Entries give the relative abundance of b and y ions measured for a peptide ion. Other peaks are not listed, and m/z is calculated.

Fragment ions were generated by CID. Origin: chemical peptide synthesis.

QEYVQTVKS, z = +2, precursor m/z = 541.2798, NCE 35
234.145 ... 44% y2
258.108 ... 13% b2
281.663 ... 1% y5^2+
331.198 ... 3% y6^2+
333.213 ... 14% y3
412.729 ... 19% y7^2+
421.172 ... 8% b3
434.261 ... 77% y4
477.251 ... 2% y8^2+
488.759 ... 28% b8^2+
520.240 ... 7% b4
562.320 ... 100% y5
648.299 ... 5% b5
661.388 ... 33% y6
749.346 ... 3% b6
824.451 ... 46% y7
848.415 ... 25% b7
953.494 ... 2% y8
976.510 ... 4% b8

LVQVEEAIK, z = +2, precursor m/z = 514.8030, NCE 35
147.113 ... 2% y1
213.160 ... 25% b2
230.642 ... 1% y4^2+
260.197 ... 3% y2
295.163 ... 1% y5^2+
331.234 ... 3% y3
341.218 ... 22% b3
408.727 ... 58% y7^2+
440.287 ... 7% b4
458.261 ... 6% y8^2+
460.277 ... 6% y4
569.329 ... 3% b5
589.319 ... 18% y5
688.388 ... 43% y6
698.372 ... 1% b6
769.409 ... 4% b7
816.446 ... 100% y7
882.493 ... 15% b8
915.515 ... 3% y8

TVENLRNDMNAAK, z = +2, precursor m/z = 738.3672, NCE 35
218.150 ... 5% y2
289.187 ... 7% y3
325.152 ... 1% y6^2+
330.166 ... 1% b3
357.201 ... 1% b6^2+
382.174 ... 1% y7^2+
403.230 ... 7% y4
414.222 ... 1% b7^2+
444.209 ... 2% b4
460.224 ... 2% y8^2+
471.736 ... 2% b8^2+
534.270 ... 62% y5
537.256 ... 2% b9^2+
557.293 ... 1% b5
573.788 ... 37% y10^2+
594.277 ... 12% b10^2+
629.796 ... 27% b11^2+
638.309 ... 33% y11^2+
649.297 ... 7% y6
665.314 ... 7% b12^2+
687.843 ... 7% y12^2+
713.394 ... 11% b6
763.340 ... 8% y7
827.437 ... 8% b7
919.441 ... 8% y8
942.464 ... 100% b8
1032.526 ... 5% y9
1073.504 ... 21% b9
1146.568 ... 4% y10
1187.547 ... 20% b10
1258.584 ... 44% b11
1275.611 ... 9% y11
1329.622 ... 52% b12

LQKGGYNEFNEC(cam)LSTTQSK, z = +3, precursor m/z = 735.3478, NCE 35
214.137 ... 1% b4^2+
232.129 ... 1% y4^2+
234.145 ... 5% y2
242.150 ... 5% b2
282.653 ... 1% y5^2+
326.169 ... 1% y6^2+
362.203 ... 6% y3
370.245 ... 2% b3
381.201 ... 1% b7^2+
382.711 ... 1% y7^2+
427.266 ... 1% b4
445.722 ... 3% b8^2+
463.251 ... 24% y4
484.288 ... 2% b5
519.256 ... 9% b9^2+
527.248 ... 4% y9^2+
564.299 ... 30% y5
576.278 ... 13% b10^2+
584.269 ... 9% y10^2+
640.799 ... 21% b11^2+
647.351 ... 8% b6
651.331 ... 100% y6
657.803 ... 19% y11^2+
720.814 ... 21% b12^2+
722.325 ... 4% y12^2+
761.394 ... 9% b7
764.415 ... 51% y7
777.356 ... 28% b13^2+
779.346 ... 7% y13^2+
820.872 ... 13% b14^2+
860.878 ... 2% y14^2+
871.396 ... 6% b15^2+
889.388 ... 3% y15^2+
890.437 ... 19% b8
921.920 ... 3% b16^2+
924.445 ... 53% y8
981.947 ... 33% y17^2+
985.949 ... 17% b17^2+
1029.465 ... 9% b18^2+
1037.505 ... 15% b9
1053.488 ... 22% y9
1151.548 ... 8% b10
1167.531 ... 22% y10
1280.591 ... 6% b11
1314.599 ... 4% y11
1440.621 ... 1% b12
1443.642 ... 1% y12
1553.705 ... 1% b13
1557.685 ... 1% y13
1640.737 ... 1% b14
1842.833 ... 1% b16

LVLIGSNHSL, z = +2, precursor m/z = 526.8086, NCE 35
213.160 ... 35% b2
219.134 ... 2% y2
279.138 ... 2% y5^2+
326.244 ... 45% b3
356.193 ... 1% y3
364.190 ... 1% y7^2+
417.745 ... 1% b8^2+
420.732 ... 34% y8^2+
439.328 ... 38% b4
461.261 ... 37% b9^2+
470.236 ... 8% y4
470.267 ... 8% y9^2+
496.349 ... 10% b5
557.268 ... 15% y5
583.381 ... 2% b6
614.289 ... 100% y6
697.424 ... 1% b7
727.373 ... 49% y7
834.483 ... 2% b8
840.457 ... 73% y8
921.515 ... 4% b9
939.526 ... 2% y9

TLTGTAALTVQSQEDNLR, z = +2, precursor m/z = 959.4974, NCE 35
288.203 ... 3% y2
316.187 ... 1% b3
373.208 ... 1% b4
402.246 ... 10% y3
474.256 ... 2% b5
517.273 ... 15% y4
545.293 ... 5% b6
595.294 ... 1% y10^2+
616.330 ... 9% b7
646.315 ... 24% y5
729.414 ... 14% b8
773.397 ... 1% y14^2+
774.374 ... 28% y6
801.908 ... 5% y15^2+
830.462 ... 12% b9
852.432 ... 15% y16^2+
861.406 ... 82% y7
908.974 ... 3% y17^2+
929.530 ... 13% b10
989.465 ... 90% y8
1057.589 ... 15% b11
1088.533 ... 61% y9
1144.621 ... 11% b12
1189.581 ... 100% y10
1272.679 ... 6% b13
1302.665 ... 43% y11
1373.702 ... 31% y12
1401.722 ... 7% b14
1444.739 ... 11% y13
1516.749 ... 7% b15
1545.787 ... 1% y14
1602.808 ... 2% y15
1630.792 ... 4% b16
1703.856 ... 1% y16
1743.876 ... 7% b17

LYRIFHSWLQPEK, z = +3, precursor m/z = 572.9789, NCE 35
187.108 ... 3% y3^2+
217.132 ... 1% b3^2+
251.137 ... 1% y4^2+
273.674 ... 2% b4^2+
276.155 ... 6% y2
277.155 ... 3% b2
347.208 ... 4% b5^2+
373.208 ... 49% y3
400.719 ... 2% y6^2+
415.737 ... 96% b6^2+
433.256 ... 6% b3
444.235 ... 12% y7^2+
459.253 ... 67% b7^2+
501.267 ... 15% y4
512.764 ... 19% y8^2+
552.293 ... 34% b8^2+
586.298 ... 2% y9^2+
608.835 ... 35% b9^2+
614.351 ... 64% y5
672.864 ... 100% b10^2+
693.408 ... 27% b5
720.891 ... 10% y11^2+
721.391 ... 10% b11^2+
785.912 ... 63% b12^2+
800.430 ... 47% y6
802.423 ... 19% y12^2+
830.467 ... 36% b6
887.462 ... 77% y7
917.499 ... 7% b7
1024.521 ... 1% y8
1103.578 ... 2% b8
1216.663 ... 6% b9
1344.721 ... 4% b10